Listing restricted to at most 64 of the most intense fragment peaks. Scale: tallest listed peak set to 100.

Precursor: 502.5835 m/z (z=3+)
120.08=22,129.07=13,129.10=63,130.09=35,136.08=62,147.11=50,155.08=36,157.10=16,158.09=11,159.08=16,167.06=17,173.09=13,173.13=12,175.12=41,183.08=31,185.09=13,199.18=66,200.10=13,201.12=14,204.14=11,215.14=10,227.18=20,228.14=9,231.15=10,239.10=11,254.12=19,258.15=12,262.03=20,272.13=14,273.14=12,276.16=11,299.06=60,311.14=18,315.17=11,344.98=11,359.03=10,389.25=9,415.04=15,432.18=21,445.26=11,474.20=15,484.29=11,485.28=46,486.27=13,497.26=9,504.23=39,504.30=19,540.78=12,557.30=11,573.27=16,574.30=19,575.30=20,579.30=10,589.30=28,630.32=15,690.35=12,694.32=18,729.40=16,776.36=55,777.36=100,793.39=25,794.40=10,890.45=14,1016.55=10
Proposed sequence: EAQPSSIVDEM[+15.9949]RK (99%)
Calculated mass: 1504.7192 Da; Precursor mass error: +6.3 ppm; Explained intensity: 30%; Precursor neutral mass: 1504.729 Da; Residues whose order the peaks leave open: E1-Q3, S6-I7, E10-R12
Annotated peaks: y1-H2O+ = 129.10; y1-NH3+ = 130.09; y1+ = 147.11; a2+ = 173.09; b2-H2O+ = 183.08; b3-H2O+ = 311.14; y8++ = 497.26; y9++ = 540.78; y10-CH4SO++ = 557.30; y4+ = 579.30; y10++ = 589.30; y5-CH4SO+ = 630.32; y5+ = 694.32; y6-CH4SO+ = 729.40; y6-NH3+ = 776.36; y6+ = 793.39; b8-H2O+ = 794.40; y9-CH4SO+ = 1016.55

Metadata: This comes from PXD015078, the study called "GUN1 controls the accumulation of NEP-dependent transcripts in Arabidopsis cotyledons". Organism(s): Arabidopsis thaliana. The proteins were cleaved with trypsin. Acquisition was done on Q Exactive.